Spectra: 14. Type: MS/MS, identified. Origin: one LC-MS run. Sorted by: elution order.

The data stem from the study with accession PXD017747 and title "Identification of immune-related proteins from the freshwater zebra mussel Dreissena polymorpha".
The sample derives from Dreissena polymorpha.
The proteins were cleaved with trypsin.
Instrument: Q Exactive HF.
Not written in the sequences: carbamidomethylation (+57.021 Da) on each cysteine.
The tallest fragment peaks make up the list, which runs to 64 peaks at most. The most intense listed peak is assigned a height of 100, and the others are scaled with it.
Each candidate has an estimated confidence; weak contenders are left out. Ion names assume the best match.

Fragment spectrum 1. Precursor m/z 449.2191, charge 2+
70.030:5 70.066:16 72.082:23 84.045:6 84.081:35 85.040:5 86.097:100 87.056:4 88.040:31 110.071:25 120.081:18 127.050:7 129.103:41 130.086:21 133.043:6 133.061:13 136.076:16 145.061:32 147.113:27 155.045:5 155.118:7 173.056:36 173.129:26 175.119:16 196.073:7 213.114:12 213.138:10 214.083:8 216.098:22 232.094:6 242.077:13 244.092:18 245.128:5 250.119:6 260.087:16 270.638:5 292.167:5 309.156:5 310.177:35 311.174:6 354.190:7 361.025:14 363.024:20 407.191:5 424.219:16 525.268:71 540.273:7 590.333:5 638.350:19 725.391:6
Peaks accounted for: 147.11 -> y1 +K; 310.18 -> y2 +Y; 424.22 -> y3 +N; 525.27 -> y4 +T; 638.35 -> y5 +I; 725.39 -> y6 +S; 173.06 -> b2 +DG; 260.09 -> b3 +S; 129.10 -> y1-H2O; 130.09 -> y1-NH3; 292.17 -> y2-H2O; 407.19 -> y3-NH3; 354.19 -> y6-H2O++; 155.05 -> b2-H2O; 242.08 -> b3-H2O; 88.04 -> a1; 145.06 -> a2; 232.09 -> a3; 216.10 -> TN internal; 84.08 -> immonium K-NH3; 86.10 -> immonium L/I; 87.06 -> immonium N; 136.08 -> immonium Y
Interpretation: DGSITNYK (very strong)
From protein: C3/C5 convertase (DPMN_149288, A0A9D4FB33)

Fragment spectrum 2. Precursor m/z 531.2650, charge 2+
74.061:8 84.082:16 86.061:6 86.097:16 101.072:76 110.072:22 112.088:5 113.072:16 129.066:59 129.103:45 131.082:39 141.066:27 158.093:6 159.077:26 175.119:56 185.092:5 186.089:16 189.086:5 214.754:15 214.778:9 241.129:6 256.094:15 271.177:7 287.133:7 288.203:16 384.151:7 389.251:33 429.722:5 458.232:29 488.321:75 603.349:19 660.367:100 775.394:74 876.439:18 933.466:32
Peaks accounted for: 175.12 -> y1 +R; 288.20 -> y2 +L; 660.37 -> y5 +DEK; 775.39 -> y6 +D; 876.44 -> y7 +T; 933.47 -> y8 +G; 186.09 -> b2 +QG; 287.13 -> b3 +T; 271.18 -> y2-NH3; 429.72 -> y7-H2O++; 458.23 -> y8-H2O++; 384.15 -> b4-H2O; 101.07 -> a1; 158.09 -> a2; 131.08 -> GT-CO internal; 141.07 -> GT-H2O internal; 159.08 -> GT internal; 74.06 -> immonium T; 84.08 -> immonium K-NH3; 86.10 -> immonium L/I; 112.09 -> immonium R-NH3
Interpretation: QGTDDEKLR (very strong)
From protein: Uncharacterized protein (DPMN_051330, A0A9D4HNT8)

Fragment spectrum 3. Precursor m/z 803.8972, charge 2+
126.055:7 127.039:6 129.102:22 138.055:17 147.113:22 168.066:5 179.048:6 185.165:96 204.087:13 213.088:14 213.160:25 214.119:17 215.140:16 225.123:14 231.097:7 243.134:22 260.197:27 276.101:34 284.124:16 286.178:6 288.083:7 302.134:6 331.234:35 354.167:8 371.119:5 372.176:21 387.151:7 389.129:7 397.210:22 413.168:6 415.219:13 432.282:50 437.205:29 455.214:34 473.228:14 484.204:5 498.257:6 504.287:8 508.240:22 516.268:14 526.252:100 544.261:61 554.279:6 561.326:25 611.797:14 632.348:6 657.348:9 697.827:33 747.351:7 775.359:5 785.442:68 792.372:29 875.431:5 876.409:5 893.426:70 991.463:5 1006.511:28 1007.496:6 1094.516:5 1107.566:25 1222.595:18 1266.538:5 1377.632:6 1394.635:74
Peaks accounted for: 147.11 -> y1 +K; 504.29 -> y4 +SNR; 632.35 -> y5 +Q; 792.37 -> y6 +C; 893.43 -> y7 +T; 1006.51 -> y8 +L; 1107.57 -> y9 +T; 554.28 -> y9++; 1222.60 -> y10 +D; 611.80 -> y10++; 1394.64 -> y12 +GD; 697.83 -> y12++; 747.35 -> y13++ +V; 213.16 -> b2 +LV; 129.10 -> y1-H2O; 775.36 -> y6-NH3; 875.43 -> y7-H2O; 876.41 -> y7-NH3; 185.17 -> a2; 288.08 -> GDD internal; 387.15 -> VGDD internal; 389.13 -> GDDT internal
Interpretation: LVGDDTLTCQSNRK (very strong)
From protein: Sushi, von Willebrand factor type A, EGF and pentraxin domain-containing protein 1 (DPMN_082572, A0A9D3Y9H7)

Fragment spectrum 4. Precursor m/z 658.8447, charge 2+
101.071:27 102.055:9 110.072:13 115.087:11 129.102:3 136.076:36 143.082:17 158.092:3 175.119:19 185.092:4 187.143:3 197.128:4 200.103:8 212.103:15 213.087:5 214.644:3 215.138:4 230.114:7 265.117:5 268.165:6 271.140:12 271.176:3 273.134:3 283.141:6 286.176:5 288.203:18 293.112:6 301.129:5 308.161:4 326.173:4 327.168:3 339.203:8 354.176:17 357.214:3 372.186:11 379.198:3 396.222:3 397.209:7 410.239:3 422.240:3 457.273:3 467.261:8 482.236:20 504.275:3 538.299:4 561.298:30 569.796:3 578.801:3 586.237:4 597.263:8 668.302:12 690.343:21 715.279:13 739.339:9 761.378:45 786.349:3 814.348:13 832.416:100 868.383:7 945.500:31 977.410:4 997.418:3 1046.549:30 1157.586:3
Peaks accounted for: 175.12 -> y1 +R; 288.20 -> y2 +I; 504.28 -> y4 +SE; 561.30 -> y5 +G; 690.34 -> y6 +E; 761.38 -> y7 +A; 832.42 -> y8 +A; 945.50 -> y9 +L; 1046.55 -> y10 +T; 143.08 -> b2 +AA; 271.14 -> b3 +Q; 372.19 -> b4 +T; 158.09 -> y1-NH3; 271.18 -> y2-NH3; 1157.59 -> y11-NH3; 578.80 -> y11-H2O++; 354.18 -> b4-H2O; 467.26 -> b5-H2O; 538.30 -> b6-H2O; 115.09 -> a2; 187.14 -> TL-CO internal; 197.13 -> TL-H2O internal; 200.10 -> AQ internal; 212.10 -> QT-H2O internal; 215.14 -> TL internal; 230.11 -> QT internal; 268.17 -> TLA-H2O internal; 286.18 -> TLA internal; 357.21 -> TLAA internal; 101.07 -> immonium Q; 102.06 -> immonium E
Interpretation: AAQTLAAEGSEIR (very strong)
From protein: Protein disulfide-isomerase (DPMN_032325, A0A9D4M3R1)

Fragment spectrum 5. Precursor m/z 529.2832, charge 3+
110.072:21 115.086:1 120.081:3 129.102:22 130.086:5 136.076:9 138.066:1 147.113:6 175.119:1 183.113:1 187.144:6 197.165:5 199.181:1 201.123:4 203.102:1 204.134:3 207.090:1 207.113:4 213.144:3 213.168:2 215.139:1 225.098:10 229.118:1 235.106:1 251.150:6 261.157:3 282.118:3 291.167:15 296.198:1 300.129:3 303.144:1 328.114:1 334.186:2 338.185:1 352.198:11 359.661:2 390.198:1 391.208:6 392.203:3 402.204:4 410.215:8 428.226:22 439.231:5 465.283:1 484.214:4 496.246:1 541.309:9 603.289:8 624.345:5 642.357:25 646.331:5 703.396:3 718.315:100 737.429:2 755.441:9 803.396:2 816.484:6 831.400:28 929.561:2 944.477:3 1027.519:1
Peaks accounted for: 147.11 -> y1 +K; 204.13 -> y2 +G; 291.17 -> y3 +S; 428.23 -> y4 +H; 541.31 -> y5 +L; 642.36 -> y6 +T; 755.44 -> y7 +I; 235.11 -> b2 +AY; 391.21 -> b3 +R; 603.29 -> b5 +PD; 718.32 -> b6 +D; 359.66 -> b6++; 831.40 -> b7 +I; 944.48 -> b8 +I; 129.10 -> y1-H2O; 130.09 -> y1-NH3; 410.22 -> y4-H2O; 624.35 -> y6-H2O; 737.43 -> y7-H2O; 1027.52 -> b9-H2O; 207.11 -> a2; 187.14 -> IT-CO internal; 201.12 -> DI-CO internal; 207.09 -> HS-H2O internal; 215.14 -> IT internal; 225.10 -> HS internal; 229.12 -> DI internal; 251.15 -> LH internal; 282.12 -> HSG internal; 328.11 -> PDD internal; 334.19 -> TLH-H2O internal; 338.19 -> LHS internal; 352.20 -> TLH internal; 439.23 -> TLHS internal; 465.28 -> ITLH internal; 484.21 -> RPDD internal; 110.07 -> immonium H; 136.08 -> immonium Y
Interpretation: AYRPDDIITLHSGK (very strong)
From protein: Cytosol aminopeptidase domain-containing protein (DPMN_170265, A0A9D4DXI0)

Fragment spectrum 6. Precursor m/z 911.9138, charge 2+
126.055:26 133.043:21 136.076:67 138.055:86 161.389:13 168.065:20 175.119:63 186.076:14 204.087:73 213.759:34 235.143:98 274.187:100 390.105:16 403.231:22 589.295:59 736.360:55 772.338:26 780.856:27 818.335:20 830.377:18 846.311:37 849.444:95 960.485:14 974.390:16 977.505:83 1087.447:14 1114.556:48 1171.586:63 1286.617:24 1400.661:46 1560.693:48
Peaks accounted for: 175.12 -> y1 +R; 274.19 -> y2 +V; 403.23 -> y3 +E; 589.30 -> y5 +GE; 736.36 -> y6 +F; 849.44 -> y7 +L; 977.51 -> y8 +Q; 1114.56 -> y9 +H; 1171.59 -> y10 +G; 1286.62 -> y11 +D; 1400.66 -> y12 +N; 1560.69 -> y13 +C; 780.86 -> y13++; 830.38 -> y14++ +V; 846.31 -> b7; 974.39 -> b8 +Q; 1087.45 -> b9 +L; 960.49 -> y8-NH3; 772.34 -> y13-NH3++; 235.14 -> a2; 390.11 -> CND internal; 133.04 -> immonium C(cam); 136.08 -> immonium Y
Interpretation: YVCNDGHQLFGEEVR (very strong)
From protein: Sushi, von Willebrand factor type A, EGF and pentraxin domain-containing protein 1 (DPMN_082738, A0A9D3Y9T2)

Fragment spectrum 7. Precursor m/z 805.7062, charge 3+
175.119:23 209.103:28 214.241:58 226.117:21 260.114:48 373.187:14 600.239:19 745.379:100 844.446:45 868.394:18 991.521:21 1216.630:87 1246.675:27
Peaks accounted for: 175.12 -> y1 +R; 745.38 -> y6; 373.19 -> y6++; 844.45 -> y7 +V; 991.52 -> y8 +F; 1216.63 -> y10 +PQ; 209.10 -> b2 +HA; 600.24 -> b10++; 226.12 -> PQ internal
Interpretation: HACPHHQSPM[+15.9949]PQFVPMVWGR (strong)
From protein: Asl1-like glycosyl hydrolase catalytic domain-containing protein (DPMN_048443, A0A9D4DA12)

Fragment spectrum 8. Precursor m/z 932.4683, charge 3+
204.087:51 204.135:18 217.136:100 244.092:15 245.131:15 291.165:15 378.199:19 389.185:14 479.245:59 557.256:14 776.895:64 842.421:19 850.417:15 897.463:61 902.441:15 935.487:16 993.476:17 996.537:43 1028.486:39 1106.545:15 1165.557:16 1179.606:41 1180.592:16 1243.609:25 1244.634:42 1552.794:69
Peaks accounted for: 204.14 -> y2 +GK; 291.17 -> y3 +S; 378.20 -> y4 +S; 479.25 -> y5 +T; 897.46 -> y9; 996.54 -> y10 +V; 1552.79 -> y15; 776.90 -> y15++; 245.13 -> b2 +IM; 389.19 -> b4 +SG; 993.48 -> b9; 1106.55 -> b10 +I; 1243.61 -> b11 +H; 217.14 -> a2; 557.26 -> PTDDK internal
Interpretation: IMSGSM[+15.9949]KLEIHPTDDKVGTFITSSGK (strong)
From protein: Uncharacterized protein (DPMN_117771, A0A9D4JPL9)

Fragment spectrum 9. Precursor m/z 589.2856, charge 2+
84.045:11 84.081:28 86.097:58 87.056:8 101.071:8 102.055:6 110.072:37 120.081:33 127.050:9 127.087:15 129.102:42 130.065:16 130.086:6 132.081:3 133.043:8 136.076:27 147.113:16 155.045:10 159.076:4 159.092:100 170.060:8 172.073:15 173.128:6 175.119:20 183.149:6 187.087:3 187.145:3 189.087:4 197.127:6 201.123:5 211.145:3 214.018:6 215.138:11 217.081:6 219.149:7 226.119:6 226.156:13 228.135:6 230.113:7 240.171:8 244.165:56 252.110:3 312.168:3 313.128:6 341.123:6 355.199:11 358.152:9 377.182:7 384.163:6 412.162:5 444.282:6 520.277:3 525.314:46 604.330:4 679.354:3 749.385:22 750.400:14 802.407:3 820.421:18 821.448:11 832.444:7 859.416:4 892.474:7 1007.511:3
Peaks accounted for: 147.11 -> y1 +K; 244.17 -> y2 +P; 520.28 -> y4 +FE; 749.39 -> y6 +TQ; 820.42 -> y7 +A; 172.07 -> b2 +GN; 358.15 -> b3 +W; 129.10 -> y1-H2O; 130.09 -> y1-NH3; 226.16 -> y2-H2O; 355.20 -> y3-H2O; 802.41 -> y7-H2O; 155.05 -> b2-NH3; 341.12 -> b3-NH3; 412.16 -> b4-NH3; 377.18 -> TQF internal; 84.05 -> immonium E-H2O; 84.08 -> immonium K-NH3; 87.06 -> immonium N; 101.07 -> immonium Q; 102.06 -> immonium E; 120.08 -> immonium F; 159.09 -> immonium W
Interpretation: GNWATQFEPK (very strong)

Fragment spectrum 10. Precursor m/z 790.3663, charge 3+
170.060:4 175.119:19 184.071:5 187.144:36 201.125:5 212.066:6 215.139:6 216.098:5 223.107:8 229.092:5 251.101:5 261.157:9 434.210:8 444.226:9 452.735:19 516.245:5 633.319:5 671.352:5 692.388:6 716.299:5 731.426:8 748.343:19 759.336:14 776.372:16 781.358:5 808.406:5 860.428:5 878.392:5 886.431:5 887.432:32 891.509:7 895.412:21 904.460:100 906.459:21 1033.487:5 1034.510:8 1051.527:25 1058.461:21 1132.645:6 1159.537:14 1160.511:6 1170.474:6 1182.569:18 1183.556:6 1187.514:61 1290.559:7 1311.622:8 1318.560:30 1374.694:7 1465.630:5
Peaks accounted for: 261.16 -> y2 +NK; 692.39 -> y5 +RFQ; 904.46 -> y7 +PD; 452.74 -> y7++; 1051.53 -> y8 +F; 1182.57 -> y9 +M; 1311.62 -> y10 +E; 229.09 -> b2 +NN; 633.32 -> b5 +TFR; 748.34 -> b6 +D; 895.41 -> b7 +F; 1058.46 -> b8 +Y; 1187.51 -> b9 +E; 1318.56 -> b10 +M; 1465.63 -> b11 +F; 887.43 -> y7-NH3; 444.23 -> y7-NH3++; 1034.51 -> y8-NH3; 212.07 -> b2-NH3; 878.39 -> b7-NH3; 1170.47 -> b9-NH3; 1290.56 -> a10; 216.10 -> NT internal
Interpretation: NNTFRDFYEMFPDRFQNK (very strong)

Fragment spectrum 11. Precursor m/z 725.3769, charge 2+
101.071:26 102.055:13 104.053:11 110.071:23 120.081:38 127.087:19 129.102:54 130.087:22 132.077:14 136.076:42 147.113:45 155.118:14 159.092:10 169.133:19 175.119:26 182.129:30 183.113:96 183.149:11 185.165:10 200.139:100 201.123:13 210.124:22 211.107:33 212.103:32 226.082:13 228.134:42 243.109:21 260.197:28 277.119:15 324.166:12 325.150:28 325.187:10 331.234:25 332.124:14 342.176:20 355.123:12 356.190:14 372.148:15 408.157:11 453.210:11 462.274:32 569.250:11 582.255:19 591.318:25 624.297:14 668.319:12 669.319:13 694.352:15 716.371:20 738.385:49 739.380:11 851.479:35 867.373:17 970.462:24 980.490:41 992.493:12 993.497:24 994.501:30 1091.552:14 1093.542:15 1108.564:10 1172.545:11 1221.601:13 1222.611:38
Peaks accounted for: 147.11 -> y1 +K; 260.20 -> y2 +L; 331.23 -> y3 +A; 462.27 -> y4 +M; 591.32 -> y5 +E; 738.39 -> y6 +F; 1108.56 -> y9 +QEL; 1222.61 -> y10 +N; 228.13 -> b2 +QV; 342.18 -> b3 +N; 129.10 -> y1-H2O; 130.09 -> y1-NH3; 1091.55 -> y9-NH3; 210.12 -> b2-H2O; 211.11 -> b2-NH3; 324.17 -> b3-H2O; 325.15 -> b3-NH3; 453.21 -> b4-NH3; 582.26 -> b5-NH3; 694.35 -> b6-H2O; 970.46 -> b8-H2O; 1172.55 -> b10-H2O; 101.07 -> a1; 200.14 -> a2; 716.37 -> parent-H2O++; 243.11 -> NQ internal; 277.12 -> FE internal; 408.16 -> FEM internal; 102.06 -> immonium E; 104.05 -> immonium M; 120.08 -> immonium F
Interpretation: QVNQELFEMALK (very strong)

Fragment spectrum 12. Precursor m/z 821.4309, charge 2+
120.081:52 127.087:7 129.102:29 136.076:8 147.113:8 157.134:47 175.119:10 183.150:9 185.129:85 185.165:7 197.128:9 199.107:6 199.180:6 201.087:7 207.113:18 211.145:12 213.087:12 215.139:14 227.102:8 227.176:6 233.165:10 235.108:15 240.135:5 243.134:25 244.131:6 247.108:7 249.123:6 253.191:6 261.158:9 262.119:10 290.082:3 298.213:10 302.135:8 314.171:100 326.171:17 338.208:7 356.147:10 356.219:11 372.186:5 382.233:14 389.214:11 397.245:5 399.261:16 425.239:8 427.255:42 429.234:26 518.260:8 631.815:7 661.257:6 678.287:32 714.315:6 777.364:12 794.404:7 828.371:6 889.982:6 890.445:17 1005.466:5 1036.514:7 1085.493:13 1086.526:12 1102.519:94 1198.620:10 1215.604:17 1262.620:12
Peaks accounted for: 147.11 -> y1 +K; 389.21 -> y3 +NQ; 518.26 -> y4 +E; 678.29 -> y5 +C; 890.45 -> y7 +LV; 1005.47 -> y8 +D; 1102.52 -> y9 +P; 1215.60 -> y10 +L; 185.13 -> b2 +AL; 314.17 -> b3 +E; 427.26 -> b4 +I; 129.10 -> y1-H2O; 372.19 -> y3-NH3; 661.26 -> y5-NH3; 1085.49 -> y9-NH3; 157.13 -> a2; 399.26 -> a4; 183.15 -> LP-CO internal; 199.18 -> IL-CO internal; 211.15 -> LP internal; 213.09 -> PD internal; 215.14 -> LE-CO internal; 227.18 -> IL internal; 243.13 -> LE internal; 290.08 -> CE internal; 326.17 -> LPD internal; 338.21 -> LEI-H2O internal; 356.22 -> LEI internal; 425.24 -> PDLV internal; 714.32 -> PDLVCE internal
Interpretation: ALEILPDLVCENQK (very strong)
From protein: T-complex protein 1 subunit theta (DPMN_046421, A0A9D4I0I3)

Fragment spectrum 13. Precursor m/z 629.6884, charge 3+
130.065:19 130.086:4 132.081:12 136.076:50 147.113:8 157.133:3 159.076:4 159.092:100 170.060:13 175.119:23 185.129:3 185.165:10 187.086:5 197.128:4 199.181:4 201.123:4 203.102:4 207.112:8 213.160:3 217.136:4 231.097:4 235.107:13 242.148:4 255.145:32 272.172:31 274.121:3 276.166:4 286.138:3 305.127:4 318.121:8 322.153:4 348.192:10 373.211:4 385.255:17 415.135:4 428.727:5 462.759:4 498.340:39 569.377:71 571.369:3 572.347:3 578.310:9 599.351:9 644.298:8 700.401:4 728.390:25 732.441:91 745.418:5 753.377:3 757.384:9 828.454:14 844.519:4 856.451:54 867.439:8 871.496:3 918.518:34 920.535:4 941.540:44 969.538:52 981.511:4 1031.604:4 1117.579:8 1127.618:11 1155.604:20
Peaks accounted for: 175.12 -> y1 +R; 272.17 -> y2 +P; 385.26 -> y3 +L; 498.34 -> y4 +L; 569.38 -> y5 +A; 732.44 -> y6 +Y; 918.52 -> y7 +W; 1031.60 -> y8 +L; 213.16 -> b2 +VI; 599.35 -> b5 +RTE; 728.39 -> b6 +E; 856.45 -> b7 +Q; 428.73 -> b7++; 969.54 -> b8 +L; 578.31 -> b9++ +W; 255.15 -> y2-NH3; 185.17 -> a2; 700.40 -> a6; 828.45 -> a7; 941.54 -> a8; 157.13 -> AL-CO internal; 185.13 -> AL internal; 203.10 -> TE-CO internal; 207.11 -> YA-CO internal; 231.10 -> TE internal; 235.11 -> YA internal; 242.15 -> QL internal; 348.19 -> YAL internal; 136.08 -> immonium Y; 159.09 -> immonium W
Interpretation: VIRTEEQLWYALLPR (very strong)
From protein: beta-N-acetylhexosaminidase (DPMN_001001, A0A9D4MGY9)

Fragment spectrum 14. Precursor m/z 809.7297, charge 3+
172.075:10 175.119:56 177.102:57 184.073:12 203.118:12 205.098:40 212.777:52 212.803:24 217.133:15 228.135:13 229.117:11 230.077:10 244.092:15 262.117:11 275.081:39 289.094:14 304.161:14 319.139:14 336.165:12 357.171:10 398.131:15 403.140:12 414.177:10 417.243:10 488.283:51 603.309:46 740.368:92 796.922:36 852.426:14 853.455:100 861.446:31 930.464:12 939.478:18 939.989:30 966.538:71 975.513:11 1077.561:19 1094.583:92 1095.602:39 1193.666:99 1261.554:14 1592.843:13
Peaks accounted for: 175.12 -> y1 +R; 304.16 -> y2 +E; 417.24 -> y3 +I; 488.28 -> y4 +A; 603.31 -> y5 +D; 740.37 -> y6 +H; 853.46 -> y7 +L; 966.54 -> y8 +L; 1094.58 -> y9 +Q; 1193.67 -> y10 +V; 1592.84 -> y14; 796.92 -> y14++; 861.45 -> y15++ +E; 939.48 -> y17++ +GV; 205.10 -> b2 +GF; 319.14 -> b3 +N; 1077.56 -> y9-NH3; 177.10 -> a2; 228.14 -> VQ internal; 229.12 -> VE internal; 230.08 -> ND internal; 262.12 -> FN internal; 275.08 -> NC internal; 289.09 -> CAG internal; 403.14 -> NCAG internal
Interpretation: GFNCAGVEGNDIVQLLHDAIER (very strong)
From protein: Phosphotransferase (DPMN_066707, A0A9D3YXX0)